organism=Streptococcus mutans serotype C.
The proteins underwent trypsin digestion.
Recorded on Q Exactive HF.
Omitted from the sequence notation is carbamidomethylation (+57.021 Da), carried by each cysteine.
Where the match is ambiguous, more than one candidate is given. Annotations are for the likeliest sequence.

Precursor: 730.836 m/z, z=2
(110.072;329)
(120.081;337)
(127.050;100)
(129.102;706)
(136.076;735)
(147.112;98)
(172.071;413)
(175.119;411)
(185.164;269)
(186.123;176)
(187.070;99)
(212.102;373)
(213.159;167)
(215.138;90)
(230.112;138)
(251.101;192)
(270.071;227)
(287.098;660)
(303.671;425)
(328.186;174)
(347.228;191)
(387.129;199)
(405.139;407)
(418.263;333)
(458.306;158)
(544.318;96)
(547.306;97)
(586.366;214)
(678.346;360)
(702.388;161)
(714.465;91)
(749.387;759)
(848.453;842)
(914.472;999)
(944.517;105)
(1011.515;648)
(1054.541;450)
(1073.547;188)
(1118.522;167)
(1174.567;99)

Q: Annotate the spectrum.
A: {"y1-H2O+": 129.102, "immonium Y": 136.076, "y1+": 147.112, "b2+": 172.071, "b3-NH3+": 270.071, "b3+": 287.098, "y3+": 347.228, "y4+": 418.263, "y5+": 547.306, "y6+": 678.346, "y7+": 749.387, "y8+": 848.453, "y9+": 1011.515, "y10+": 1174.567}

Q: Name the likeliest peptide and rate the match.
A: GNDYYVAMEASLK (fairly high)